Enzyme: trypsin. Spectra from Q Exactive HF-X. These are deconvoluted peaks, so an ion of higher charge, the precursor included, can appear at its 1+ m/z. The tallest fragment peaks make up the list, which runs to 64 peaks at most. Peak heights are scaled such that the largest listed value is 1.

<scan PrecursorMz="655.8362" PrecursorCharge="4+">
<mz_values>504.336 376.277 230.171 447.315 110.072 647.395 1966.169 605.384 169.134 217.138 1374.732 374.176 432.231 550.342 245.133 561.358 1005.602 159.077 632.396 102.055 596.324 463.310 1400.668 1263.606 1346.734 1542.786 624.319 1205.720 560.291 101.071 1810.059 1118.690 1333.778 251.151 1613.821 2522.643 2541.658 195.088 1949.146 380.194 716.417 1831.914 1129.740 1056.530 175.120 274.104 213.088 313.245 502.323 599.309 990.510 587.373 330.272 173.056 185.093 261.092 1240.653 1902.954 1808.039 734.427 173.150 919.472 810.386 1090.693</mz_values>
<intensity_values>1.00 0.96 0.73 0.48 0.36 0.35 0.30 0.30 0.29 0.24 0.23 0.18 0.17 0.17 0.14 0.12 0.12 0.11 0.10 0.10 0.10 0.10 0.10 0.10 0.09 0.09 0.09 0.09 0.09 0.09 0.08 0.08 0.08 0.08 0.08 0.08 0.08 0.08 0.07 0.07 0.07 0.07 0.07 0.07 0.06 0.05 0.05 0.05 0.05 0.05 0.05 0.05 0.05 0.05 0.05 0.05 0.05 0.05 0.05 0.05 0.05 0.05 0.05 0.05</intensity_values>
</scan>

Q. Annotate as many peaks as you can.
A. 102.055 = imm. E, 110.072 = imm. H, 159.077 = int. TG, 173.056 = int. GD, 195.088 = int. HG, 217.138 = a2, 230.171 = whole tag, 245.133 = b2, 251.151 = int. LH, 261.092 = int. ME, 274.104 = int. EGS, 374.176 = b3, 376.277 = y1, 380.194 = int. ELH, 447.315 = y2, 502.323 = int. SGK[TMT6plex], 504.336 = y3, 587.373 = y4-H2O, 596.324 = a5, 605.384 = y4, 624.319 = b5, 716.417 = y5-H2O, 734.427 = y5, 810.386 = b7, 1542.786 = b13, 1613.821 = b14

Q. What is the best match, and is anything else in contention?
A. LMELHGEGSSSGK[TMT6plex]ATGDETGAK[TMT6plex]
Confidence in the match: 99%
Runners-up: none